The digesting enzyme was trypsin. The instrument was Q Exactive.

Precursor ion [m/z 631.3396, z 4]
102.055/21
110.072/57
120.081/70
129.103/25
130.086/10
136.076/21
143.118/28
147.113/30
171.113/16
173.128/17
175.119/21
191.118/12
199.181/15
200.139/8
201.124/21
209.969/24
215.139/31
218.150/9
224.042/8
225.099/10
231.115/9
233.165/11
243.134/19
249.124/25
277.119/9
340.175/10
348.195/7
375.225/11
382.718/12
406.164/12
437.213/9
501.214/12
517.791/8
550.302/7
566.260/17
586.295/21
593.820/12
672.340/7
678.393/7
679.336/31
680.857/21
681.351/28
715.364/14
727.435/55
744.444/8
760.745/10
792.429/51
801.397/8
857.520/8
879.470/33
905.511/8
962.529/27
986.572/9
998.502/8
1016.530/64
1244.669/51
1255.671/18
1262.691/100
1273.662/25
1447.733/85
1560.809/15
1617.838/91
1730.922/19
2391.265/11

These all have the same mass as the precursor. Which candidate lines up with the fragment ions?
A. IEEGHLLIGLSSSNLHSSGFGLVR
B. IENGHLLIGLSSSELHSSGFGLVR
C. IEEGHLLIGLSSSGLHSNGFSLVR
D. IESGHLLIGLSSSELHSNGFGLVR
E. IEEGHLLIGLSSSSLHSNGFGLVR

C
Totals of matched b and y ions: 16 for A, 3 for B, 19 for C, 4 for D and 17 for E.

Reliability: secure, 99%
Assignments:
m/z 102.055: immonium E
m/z 110.072: immonium H
m/z 120.081: immonium F
m/z 143.118: int(IG-28)
m/z 171.113: int(IG)
m/z 173.128: int(LS-28)
m/z 175.119: y1
m/z 201.124: int(LS)
m/z 215.139: a2
m/z 225.099: int(HS)
m/z 243.134: b2
m/z 340.175: b6(2+)
m/z 348.195: int(FSL)
m/z 437.213: int(EGHL)
m/z 566.260: b5
m/z 593.820: y11(2+)
m/z 672.340: y13-17(2+)
m/z 678.393: y6
m/z 679.336: b6
m/z 680.857: y13(2+)
m/z 715.364: y14-18(2+)
m/z 760.745: y22(3+)
m/z 792.429: b7
m/z 879.470: y8
m/z 905.511: b8
m/z 962.529: b9
m/z 1016.530: y9
m/z 1255.671: y12-18
m/z 1273.662: y12
m/z 1447.733: y14
m/z 1560.809: y15
m/z 1617.838: y16
m/z 1730.922: b17
m/z 2391.265: y23-18